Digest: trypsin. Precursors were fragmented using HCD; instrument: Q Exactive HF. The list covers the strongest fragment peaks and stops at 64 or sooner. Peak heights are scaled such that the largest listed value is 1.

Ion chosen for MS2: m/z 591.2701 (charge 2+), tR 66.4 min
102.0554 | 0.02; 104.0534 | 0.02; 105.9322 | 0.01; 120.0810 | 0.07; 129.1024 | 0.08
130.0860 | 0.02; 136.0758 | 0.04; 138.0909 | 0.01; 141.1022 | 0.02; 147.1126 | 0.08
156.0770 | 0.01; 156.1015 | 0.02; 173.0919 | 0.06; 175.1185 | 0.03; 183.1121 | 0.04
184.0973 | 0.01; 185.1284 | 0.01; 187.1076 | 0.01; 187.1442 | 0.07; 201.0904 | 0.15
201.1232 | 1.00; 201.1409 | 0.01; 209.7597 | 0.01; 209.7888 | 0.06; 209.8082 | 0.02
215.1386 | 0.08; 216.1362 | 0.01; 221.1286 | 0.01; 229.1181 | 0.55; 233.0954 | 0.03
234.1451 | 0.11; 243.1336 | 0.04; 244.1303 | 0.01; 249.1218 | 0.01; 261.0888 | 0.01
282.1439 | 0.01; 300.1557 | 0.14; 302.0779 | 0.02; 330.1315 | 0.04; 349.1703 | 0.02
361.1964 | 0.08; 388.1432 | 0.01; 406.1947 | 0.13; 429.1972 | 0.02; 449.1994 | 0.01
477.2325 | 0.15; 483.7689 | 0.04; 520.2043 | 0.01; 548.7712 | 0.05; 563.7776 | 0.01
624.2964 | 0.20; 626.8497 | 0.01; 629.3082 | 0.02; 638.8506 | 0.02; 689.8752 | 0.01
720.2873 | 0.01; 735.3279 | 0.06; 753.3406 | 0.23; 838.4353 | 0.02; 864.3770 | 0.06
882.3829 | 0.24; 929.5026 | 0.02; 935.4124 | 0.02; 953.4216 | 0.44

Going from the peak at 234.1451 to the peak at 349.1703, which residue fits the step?
Delta = 115.0252; match: aspartate (D) (residue mass 115.0269).

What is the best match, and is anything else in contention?
DLAEEFAGDSK, 0.99

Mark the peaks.
- y1, 147.11
- y2, 234.15
- y3, 349.17
- y4, 406.19
- y5, 477.23
- y6, 624.30
- y7, 753.34
- y8, 882.38
- y9, 953.42
- b2, 229.12
- b3, 300.16
- b4, 429.20
- y1-H2O, 129.10
- y1-NH3, 130.09
- y2-H2O, 216.14
- y7-H2O, 735.33
- y8-H2O, 864.38
- y9-H2O, 935.41
- b3-H2O, 282.14
- a2, 201.12
- internal-LA, 185.13
- internal-AEE, 330.13
- imm E, 102.06
- imm F, 120.08

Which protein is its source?
Glucokinase (BSQ49_07715, A0A3Q8CKI5, Liquorilactobacillus hordei), residues 198 to 208.

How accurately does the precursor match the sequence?
Expected m/z 591.2697; deviation +0.7 ppm.